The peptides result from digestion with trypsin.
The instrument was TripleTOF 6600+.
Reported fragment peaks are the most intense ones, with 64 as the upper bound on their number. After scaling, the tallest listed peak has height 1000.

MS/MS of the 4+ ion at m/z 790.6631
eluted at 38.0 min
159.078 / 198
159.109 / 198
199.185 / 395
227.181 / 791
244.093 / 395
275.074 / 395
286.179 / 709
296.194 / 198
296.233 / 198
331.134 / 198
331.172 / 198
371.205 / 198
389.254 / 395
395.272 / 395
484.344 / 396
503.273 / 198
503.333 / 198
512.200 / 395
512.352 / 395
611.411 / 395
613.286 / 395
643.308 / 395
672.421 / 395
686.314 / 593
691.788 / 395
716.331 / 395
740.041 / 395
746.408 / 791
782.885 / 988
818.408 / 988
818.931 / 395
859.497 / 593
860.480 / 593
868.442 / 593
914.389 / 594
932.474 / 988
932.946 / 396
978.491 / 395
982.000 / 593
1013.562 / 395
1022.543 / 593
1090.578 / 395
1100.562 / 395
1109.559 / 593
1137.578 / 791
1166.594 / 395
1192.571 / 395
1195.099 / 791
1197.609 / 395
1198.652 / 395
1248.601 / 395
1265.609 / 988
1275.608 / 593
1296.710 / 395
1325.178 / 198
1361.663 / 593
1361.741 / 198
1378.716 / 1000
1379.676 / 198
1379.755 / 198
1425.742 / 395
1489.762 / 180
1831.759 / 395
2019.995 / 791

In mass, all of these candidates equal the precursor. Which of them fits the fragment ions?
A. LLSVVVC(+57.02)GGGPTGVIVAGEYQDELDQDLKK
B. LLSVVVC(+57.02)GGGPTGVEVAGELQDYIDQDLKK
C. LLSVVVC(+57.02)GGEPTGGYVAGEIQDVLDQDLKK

B, namely LLSVVVC(+57.02)GGGPTGVEVAGELQDYIDQDLKK. Matched ions (b and y): 14 for A, 20 for B and 8 for C.

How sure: 99%
Peaks accounted for:
mz,ion
244.093,internal QD
296.194,b_3-18
395.272,b_4-18
503.273,y_8-17^2
512.352,b_5
611.411,b_6
740.041,y_20^3
746.408,y_6
782.885,y_13^2
818.408,y_14^2
859.497,y_7
932.474,y_16^2
978.491,y_28^3
982.000,y_17^2
1022.543,y_8
1100.562,y_20-18^2
1109.559,y_20^2
1137.578,y_9
1166.594,y_22^2
1195.099,y_23^2
1197.609,b_13
1248.601,y_10-17
1296.710,b_14
1378.716,y_11
1425.742,b_15
1489.762,y_12-18
2019.995,y_18